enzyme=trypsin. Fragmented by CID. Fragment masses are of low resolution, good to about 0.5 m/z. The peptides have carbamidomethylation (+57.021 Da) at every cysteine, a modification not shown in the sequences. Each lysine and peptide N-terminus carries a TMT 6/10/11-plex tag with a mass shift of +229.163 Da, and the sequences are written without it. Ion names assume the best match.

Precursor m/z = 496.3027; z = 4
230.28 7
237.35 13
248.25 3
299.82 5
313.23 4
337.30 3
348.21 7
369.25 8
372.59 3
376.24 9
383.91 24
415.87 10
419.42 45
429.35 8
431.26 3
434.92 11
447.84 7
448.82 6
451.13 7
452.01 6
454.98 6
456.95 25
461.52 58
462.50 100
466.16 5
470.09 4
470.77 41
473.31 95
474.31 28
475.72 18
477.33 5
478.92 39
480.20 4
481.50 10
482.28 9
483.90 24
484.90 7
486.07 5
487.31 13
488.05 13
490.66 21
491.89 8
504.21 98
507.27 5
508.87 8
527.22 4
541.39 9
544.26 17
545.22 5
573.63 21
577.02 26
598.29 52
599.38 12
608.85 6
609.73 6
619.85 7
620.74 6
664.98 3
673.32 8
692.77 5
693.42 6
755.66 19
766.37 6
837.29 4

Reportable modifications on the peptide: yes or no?
None.

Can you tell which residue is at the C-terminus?
Lysine, K.

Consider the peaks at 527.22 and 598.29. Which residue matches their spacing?
A gap of 71.07 fits alanine (A), residue mass 71.04.

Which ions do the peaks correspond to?
y9+++ 462.50, y2 473.31, b4 598.29, b7++ 419.42, y2 isotope 474.31, b10++ 577.02, b6++ 383.91, b8++ 483.90, y6++ 573.63, b11++ 755.66, y2++ 237.35, b4 isotope 599.38, y3++ 415.87, y1 376.24, b9++ 541.39, y5++ 508.87, y7++ 608.85, b6 766.37, b3 527.22

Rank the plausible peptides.
- SPLAPAAEDAKPK: 0.99

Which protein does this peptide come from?
T-box brain protein 1 (Tbr1, Q64336), residues 594 to 606.

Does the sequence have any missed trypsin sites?
Zero missed sites.

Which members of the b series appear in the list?
b3, b4, b6, b7, b8, b9, b10 and b11.